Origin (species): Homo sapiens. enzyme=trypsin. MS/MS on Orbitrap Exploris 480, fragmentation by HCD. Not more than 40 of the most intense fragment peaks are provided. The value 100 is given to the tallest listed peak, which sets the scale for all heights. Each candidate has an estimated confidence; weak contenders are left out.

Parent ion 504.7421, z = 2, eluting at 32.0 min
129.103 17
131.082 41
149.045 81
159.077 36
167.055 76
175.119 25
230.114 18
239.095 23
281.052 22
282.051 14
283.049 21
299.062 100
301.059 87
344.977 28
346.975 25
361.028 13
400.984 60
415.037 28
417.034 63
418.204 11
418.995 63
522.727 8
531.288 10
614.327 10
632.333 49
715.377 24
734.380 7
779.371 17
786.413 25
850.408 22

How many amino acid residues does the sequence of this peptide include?
Its length is 9 residues.

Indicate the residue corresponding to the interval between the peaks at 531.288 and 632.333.
It works out to 101.045, which fits threonine (T) (residue mass 101.048).

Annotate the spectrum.
mz,ion
131.082,a2
159.077,b2
175.119,y1
230.114,b3
418.204,y3
531.288,y4
614.327,y5-H2O
632.333,y5
715.377,y6-CH4SO
779.371,y6
786.413,y7-CH4SO
850.408,y7

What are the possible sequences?
SAAM[Oxidation]TLNER
Estimated probability: 99%

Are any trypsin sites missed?
No, none.